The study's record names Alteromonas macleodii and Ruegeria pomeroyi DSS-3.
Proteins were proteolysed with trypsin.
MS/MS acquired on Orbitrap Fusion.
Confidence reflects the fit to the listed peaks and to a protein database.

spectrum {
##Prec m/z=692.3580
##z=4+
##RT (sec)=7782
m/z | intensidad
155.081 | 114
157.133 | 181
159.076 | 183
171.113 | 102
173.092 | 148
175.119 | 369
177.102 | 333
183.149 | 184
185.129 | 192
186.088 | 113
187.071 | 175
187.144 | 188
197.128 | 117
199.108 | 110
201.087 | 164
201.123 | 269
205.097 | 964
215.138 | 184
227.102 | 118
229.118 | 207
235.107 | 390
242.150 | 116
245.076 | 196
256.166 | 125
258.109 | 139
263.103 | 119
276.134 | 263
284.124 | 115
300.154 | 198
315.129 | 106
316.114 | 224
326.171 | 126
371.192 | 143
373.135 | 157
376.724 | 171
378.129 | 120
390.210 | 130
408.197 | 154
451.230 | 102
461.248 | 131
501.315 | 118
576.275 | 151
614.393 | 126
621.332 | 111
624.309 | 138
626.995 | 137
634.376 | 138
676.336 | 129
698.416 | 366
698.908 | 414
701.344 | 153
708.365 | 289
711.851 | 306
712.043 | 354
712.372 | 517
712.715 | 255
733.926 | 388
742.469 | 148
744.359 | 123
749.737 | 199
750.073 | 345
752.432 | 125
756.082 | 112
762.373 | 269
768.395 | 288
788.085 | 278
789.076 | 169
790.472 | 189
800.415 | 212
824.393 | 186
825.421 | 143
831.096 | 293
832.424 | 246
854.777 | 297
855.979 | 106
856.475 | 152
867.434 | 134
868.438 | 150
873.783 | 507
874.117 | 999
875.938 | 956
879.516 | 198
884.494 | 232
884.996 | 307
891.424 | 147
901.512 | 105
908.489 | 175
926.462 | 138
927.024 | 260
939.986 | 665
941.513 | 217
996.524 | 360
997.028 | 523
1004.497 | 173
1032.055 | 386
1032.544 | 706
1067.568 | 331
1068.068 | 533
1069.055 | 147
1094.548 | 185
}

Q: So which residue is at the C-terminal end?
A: R (arginine).

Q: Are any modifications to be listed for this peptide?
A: No, none to report.

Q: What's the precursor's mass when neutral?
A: Applying (m/z − 1.00728) × 4 yields 2765.403 Da.

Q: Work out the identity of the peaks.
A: 175.119 y1, 390.210 y4, 461.248 y5, 624.309 y6, 824.393 y8, 676.336 y12++, 451.230 y12+++, 711.851 y13++, 768.395 y14++, 832.424 y15++, 875.938 y16++, 939.986 y17++, 626.995 y17+++, 996.524 y18++, 1032.055 y19++, 1067.568 y20++, 712.043 y20+++, 749.737 y21+++, 788.085 y22+++, 831.096 y23+++, 854.777 y24+++, 873.783 y25+++, 205.097 b2, 276.134 b3, 867.434 y16-NH3++, 177.102 a2, 256.166 int LAA, 258.109 int GAE, 300.154 int DLA, 316.114 int AED, 371.192 int DLAA, 373.135 int GAED, 712.372 y20+++ 13C, 750.073 y21+++ 13C, 874.117 y25+++ 13C, 997.028 y18++ 13C, 1068.068 y20++ 13C

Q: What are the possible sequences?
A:
  FGAEDLAALKSQIAERLEAEYAGASR, probability 99%